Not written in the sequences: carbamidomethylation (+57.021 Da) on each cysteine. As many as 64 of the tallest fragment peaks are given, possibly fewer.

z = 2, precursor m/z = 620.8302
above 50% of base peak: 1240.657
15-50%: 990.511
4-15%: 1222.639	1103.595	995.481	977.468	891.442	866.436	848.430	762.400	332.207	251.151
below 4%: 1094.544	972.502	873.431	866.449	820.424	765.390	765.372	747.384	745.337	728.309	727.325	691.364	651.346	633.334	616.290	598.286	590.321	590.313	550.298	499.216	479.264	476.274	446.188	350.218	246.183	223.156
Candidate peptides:
1. HLVEATNTEVK (prob. 99%)
Elemental formula: C53H89N15O19 | Error: -0.1 ppm | Intensity explained: 92% | Cleavages seen: 10 of 10 | Measured neutral mass: 1239.646 Da | Specificity: one end was not made by the enzyme
Annotation: {"223.156": "a2", "246.183": "y2", "251.151": "b2", "332.207": "b3-H2O", "350.218": "b3", "446.188": "internal TNTE", "476.274": "y4", "479.264": "b4", "550.298": "b5", "590.313": "y5", "633.334": "b6-H2O", "651.346": "b6", "691.364": "y6", "747.384": "b7-H2O", "762.400": "y7", "765.390": "b7", "848.430": "b8-H2O", "866.436": "b8", "873.431": "y8-H2O", "891.442": "y8", "972.502": "y9-H2O", "977.468": "b9-H2O", "990.511": "y9", "995.481": "b9", "1094.544": "b10", "1103.595": "y10", "1240.657": "precursor"}

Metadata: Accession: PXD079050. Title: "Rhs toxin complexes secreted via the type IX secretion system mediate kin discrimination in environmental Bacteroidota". In terms of species, the sample is from Chryseobacterium nematophagum. Recorded for this sample: material: culture supernatant (secreted proteins); genotype: wild type; time: overnight culture; extract: TCA precipitation. The digesting enzyme was trypsin. The spectra were recorded on timsTOF HT.